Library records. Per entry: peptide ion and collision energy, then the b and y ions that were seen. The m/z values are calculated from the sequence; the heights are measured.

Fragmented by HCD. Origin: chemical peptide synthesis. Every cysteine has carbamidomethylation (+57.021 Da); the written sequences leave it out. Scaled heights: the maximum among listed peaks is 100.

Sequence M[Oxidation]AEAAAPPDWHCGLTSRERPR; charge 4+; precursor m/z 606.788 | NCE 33
175.119 2 y1, 219.080 22 b2, 272.172 2 y2, 348.122 15 b3,
419.159 3 b4, 428.273 1 y3, 456.902 5 y11(3+), 490.197 3 b5,
518.928 14 y12(3+), 536.305 5 y9(2+), 557.271 1 y13(3+), 561.234 2 b6,
589.622 24 y14(3+), 621.973 100 y15(3+), 645.652 5 y16(3+), 684.849 12 y11(2+),
693.010 2 y18(3+), 777.889 17 y12(2+), 835.402 8 y13(2+), 883.929 32 y14(2+),
932.455 25 y15(2+), 967.974 3 y16(2+), 1003.492 3 y17(2+)

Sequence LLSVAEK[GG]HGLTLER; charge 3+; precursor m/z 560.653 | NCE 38
175.119 31 y1, 227.175 28 b2, 304.162 7 y2, 314.207 5 b3,
413.233 17 y7(2+), 417.246 8 y3, 518.293 25 y4, 525.291 2 b9(2+),
534.301 36 y8(2+), 598.823 11 y9(2+), 631.377 14 y5, 634.341 62 y10(2+),
683.875 13 y11(2+), 688.399 100 y6, 727.392 39 y12(2+), 783.934 7 y13(2+),
825.458 98 y7, 1067.596 20 y8, 1196.638 11 y9, 1267.675 18 y10

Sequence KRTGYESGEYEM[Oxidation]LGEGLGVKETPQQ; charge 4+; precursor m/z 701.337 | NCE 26
147.076 69 y1, 372.188 24 y3, 483.210 22 b12(3+), 504.741 12 b9(2+),
539.912 9 b14(3+), 586.273 15 b10(2+), 601.933 14 b16(3+), 650.794 30 b11(2+),
658.635 5 b18(3+), 724.312 65 b12(2+), 730.373 8 y6, 734.356 5 b20(3+),
735.378 8 b6, 777.370 24 b21(3+), 780.854 58 b13(2+), 809.364 27 b14(2+),
811.053 55 b22(3+), 843.404 11 b23(3+), 873.886 32 b15(2+), 886.090 42 b24(3+),
902.396 100 b16(2+), 958.938 26 b17(2+), 987.449 28 b18(2+), 1008.474 7 b9,
1036.983 32 b19(2+)